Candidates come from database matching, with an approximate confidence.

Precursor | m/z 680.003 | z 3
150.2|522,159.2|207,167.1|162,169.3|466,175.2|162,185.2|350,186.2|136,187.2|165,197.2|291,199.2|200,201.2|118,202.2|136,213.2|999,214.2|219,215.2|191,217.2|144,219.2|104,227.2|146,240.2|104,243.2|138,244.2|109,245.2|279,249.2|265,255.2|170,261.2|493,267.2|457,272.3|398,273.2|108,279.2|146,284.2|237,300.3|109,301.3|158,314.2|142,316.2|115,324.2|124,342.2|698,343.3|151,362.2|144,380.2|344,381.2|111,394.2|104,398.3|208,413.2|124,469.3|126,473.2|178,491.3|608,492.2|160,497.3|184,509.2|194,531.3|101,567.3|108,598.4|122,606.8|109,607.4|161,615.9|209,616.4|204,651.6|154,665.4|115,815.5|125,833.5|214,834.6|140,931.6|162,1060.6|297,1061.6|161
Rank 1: EHLEKPVPVSNVFAPDEM (99%)
Molecular formula: C91H140N22O29S; Calculated monoisotopic mass: 2036.9877 Da; Bonds covered: 10 of 17; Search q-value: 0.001; Measured neutral mass: 2036.987 Da; Specificity: one end was not made by the enzyme; Residues the ladder does not order: E1-H2, K5-V7, P8-N11, F13-A14
Assigned peaks: 491.3 y_4 | 150.2 y_1 | 261.2 y_2-H2O | 267.2 b_2 | 380.2 b_3 | 249.2 b_2-H2O | 833.5 b_7 | 615.9 b_11²⁺ | 509.2 b_4 | 473.2 y_4-H2O | 255.2 b_4²⁺ | 492.2 y_4 iso1 | 279.2 y_2 | 362.2 b_3-H2O | 834.6 b_7 iso1 | 815.5 b_7-H2O | 665.4 b_12²⁺ | 381.2 b_3 iso1 | 394.2 y_3

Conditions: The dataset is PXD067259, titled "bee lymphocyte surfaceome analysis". The sample was sourced from Apis mellifera. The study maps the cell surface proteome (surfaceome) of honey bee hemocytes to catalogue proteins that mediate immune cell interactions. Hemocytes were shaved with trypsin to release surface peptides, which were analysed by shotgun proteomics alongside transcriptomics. Sample details: material: hemocytes; extract: cell-surface tryptic shaving peptides. Proteins were subjected to digestion with trypsin. Precursors were fragmented using HCD; instrument: Orbitrap Exploris 240. Low-resolution MS/MS; allow 0.5 m/z on fragment masses.